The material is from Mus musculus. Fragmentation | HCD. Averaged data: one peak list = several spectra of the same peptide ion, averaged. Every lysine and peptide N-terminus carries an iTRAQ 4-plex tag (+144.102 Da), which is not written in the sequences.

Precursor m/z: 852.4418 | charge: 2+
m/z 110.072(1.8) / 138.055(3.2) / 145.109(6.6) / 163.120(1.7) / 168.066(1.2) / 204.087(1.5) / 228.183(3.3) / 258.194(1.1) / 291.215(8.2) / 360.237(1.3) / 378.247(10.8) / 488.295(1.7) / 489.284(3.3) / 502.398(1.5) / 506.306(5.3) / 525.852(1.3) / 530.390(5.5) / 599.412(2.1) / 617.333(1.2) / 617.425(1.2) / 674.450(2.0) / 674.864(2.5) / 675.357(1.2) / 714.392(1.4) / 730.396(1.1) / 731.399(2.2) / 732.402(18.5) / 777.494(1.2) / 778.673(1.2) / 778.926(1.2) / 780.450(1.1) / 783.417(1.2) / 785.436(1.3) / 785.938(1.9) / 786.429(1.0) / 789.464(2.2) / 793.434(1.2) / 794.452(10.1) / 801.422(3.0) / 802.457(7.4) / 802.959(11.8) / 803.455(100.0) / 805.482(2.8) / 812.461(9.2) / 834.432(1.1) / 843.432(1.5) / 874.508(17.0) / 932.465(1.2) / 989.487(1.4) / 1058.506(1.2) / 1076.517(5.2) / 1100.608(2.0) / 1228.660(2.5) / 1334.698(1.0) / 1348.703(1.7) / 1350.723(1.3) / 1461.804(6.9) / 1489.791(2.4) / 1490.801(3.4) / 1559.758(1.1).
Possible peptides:
* LKSGMS(ph)PEQSK (prob. 0.99)
Modifications: phosphorylation on S6 | Formula: C61[13C]9H123N17[15N]3O24PS | Explained intensity: 71% | Protein match: Serine/arginine repetitive matrix protein 2 (Srrm2, Q8BTI8) | Residues: 1092-1102 | Organism: Mus musculus | Residues the ladder does not order: P7-E8
Ions assigned: whole tag 145.109 | b1 258.194 | y1 291.215 | y2-H2O 360.237 | y2 378.247 | y3-H2O 488.295 | y3-NH3 489.284 | a2 502.398 | y3 506.306 | b2 530.390 | b3-H2O 599.412 | y4-H2O 617.333 | b3 617.425 | b4 674.450 | y10-H3PO4^2+ 674.864 | y10-H3PO4^2+ isotope 675.357 | y5-H2O 714.392 | y5 732.402 | a5 777.494 | y6-H3PO4 801.422 | parent-H3PO4^2+ 803.455 | b5 805.482 | parent-H2O^2+ 843.432 | b6-H3PO4 874.508 | y7-H3PO4 932.465 | y8-H3PO4 989.487 | y9-H3PO4 1076.517 | b8-H3PO4 1100.608 | b9-H3PO4 1228.660 | y10-H3PO4 1348.703